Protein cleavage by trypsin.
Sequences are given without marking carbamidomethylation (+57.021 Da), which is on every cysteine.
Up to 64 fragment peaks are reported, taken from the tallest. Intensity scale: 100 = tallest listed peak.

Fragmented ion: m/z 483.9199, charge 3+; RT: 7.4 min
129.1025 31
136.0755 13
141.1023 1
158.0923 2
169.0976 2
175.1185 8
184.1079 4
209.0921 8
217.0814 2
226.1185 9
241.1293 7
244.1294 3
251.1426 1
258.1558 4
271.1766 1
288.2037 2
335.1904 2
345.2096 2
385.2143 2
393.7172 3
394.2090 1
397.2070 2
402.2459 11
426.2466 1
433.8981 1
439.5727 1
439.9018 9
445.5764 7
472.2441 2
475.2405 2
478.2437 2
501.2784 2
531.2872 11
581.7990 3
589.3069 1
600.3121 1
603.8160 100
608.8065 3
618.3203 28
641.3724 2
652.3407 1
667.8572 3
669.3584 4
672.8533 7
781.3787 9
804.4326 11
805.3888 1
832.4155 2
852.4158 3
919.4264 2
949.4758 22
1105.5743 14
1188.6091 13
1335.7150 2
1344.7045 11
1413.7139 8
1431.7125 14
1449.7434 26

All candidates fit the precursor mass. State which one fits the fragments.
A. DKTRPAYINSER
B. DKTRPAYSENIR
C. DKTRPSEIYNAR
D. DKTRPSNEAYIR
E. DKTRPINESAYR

Choice B (DKTRPAYSENIR). b and y ions with a match: 15 for A, 17 for B, 10 for C, 11 for D and 10 for E.

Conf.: 0.99
Fragment matches:
- 136.0755: immonium Y
- 141.1023: internal PA-CO
- 158.0923: y(1)-NH3
- 169.0976: internal PA
- 175.1185: y(1)
- 217.0814: internal SE
- 226.1185: b(2)-H2O
- 244.1294: b(2)
- 251.1426: b(4)++
- 258.1558: internal TR
- 271.1766: y(2)-NH3
- 288.2037: y(2)
- 335.1904: b(6)++
- 385.2143: y(3)-NH3
- 402.2459: y(3)
- 426.2466: internal TRPA
- 445.5764: y(11)+++
- 475.2405: y(8)++
- 478.2437: precursor-NH3+++
- 501.2784: b(4)
- 531.2872: y(4)
- 600.3121: y(5)-H2O
- 603.8160: y(10)++
- 618.3203: y(5)
- 641.3724: a(6)
- 652.3407: b(6)-NH3
- 667.8572: y(11)++
- 669.3584: b(6)
- 781.3787: y(6)
- 852.4158: y(7)
- 949.4758: y(8)
- 1105.5743: y(9)
- 1188.6091: y(10)-H2O
- 1449.7434: precursor